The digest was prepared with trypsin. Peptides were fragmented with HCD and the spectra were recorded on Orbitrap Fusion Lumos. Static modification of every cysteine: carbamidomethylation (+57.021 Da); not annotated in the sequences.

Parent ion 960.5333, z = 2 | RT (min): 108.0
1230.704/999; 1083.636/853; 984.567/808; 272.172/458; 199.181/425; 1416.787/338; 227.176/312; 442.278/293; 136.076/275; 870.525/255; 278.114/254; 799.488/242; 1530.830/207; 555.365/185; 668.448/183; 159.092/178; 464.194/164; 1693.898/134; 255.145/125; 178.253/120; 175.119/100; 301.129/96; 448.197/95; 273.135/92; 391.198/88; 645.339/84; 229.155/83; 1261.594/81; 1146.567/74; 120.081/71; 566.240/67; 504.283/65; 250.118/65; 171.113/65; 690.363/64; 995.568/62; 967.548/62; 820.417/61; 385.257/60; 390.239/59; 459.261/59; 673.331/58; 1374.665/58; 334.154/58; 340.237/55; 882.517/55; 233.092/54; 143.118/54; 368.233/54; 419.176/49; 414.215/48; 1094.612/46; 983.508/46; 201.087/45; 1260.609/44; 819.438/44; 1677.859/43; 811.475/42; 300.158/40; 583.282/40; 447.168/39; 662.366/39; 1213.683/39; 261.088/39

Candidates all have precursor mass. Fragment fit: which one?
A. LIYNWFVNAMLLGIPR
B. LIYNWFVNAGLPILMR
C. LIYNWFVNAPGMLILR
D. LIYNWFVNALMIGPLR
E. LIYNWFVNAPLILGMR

Answer: A, LIYNWFVNAMLLGIPR. b and y ions matched in the spectrum: 18 for A, 13 for B, 13 for C, 16 for D and 13 for E.

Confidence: high, 99%
Fragment annotation: y(1) 175.119, y(2) 272.172, y(3) 385.257, y(4) 442.278, y(5) 555.365, y(6) 668.448, y(7) 799.488, y(8) 870.525, y(9) 984.567, y(10) 1083.636, y(11) 1230.704, y(12) 1416.787, y(13) 1530.830, y(14) 1693.898, b(2) 227.176, b(3) 390.239, b(4) 504.283, b(5) 690.363, y(2)-NH3 255.145, y(3)-NH3 368.233, y(9)-NH3 967.548, y(11)-NH3 1213.683, b(5)-NH3 673.331, a(2) 199.181, a(5) 662.366, internal LG-CO 143.118, internal LG 171.113, internal YN-CO 250.118, internal NW-CO 273.135, internal YN 278.114, internal NW 301.129, internal WF 334.154, internal IYN 391.198, internal NWF 448.197, internal YNW 464.194, immonium F 120.081, immonium Y 136.076, immonium W 159.092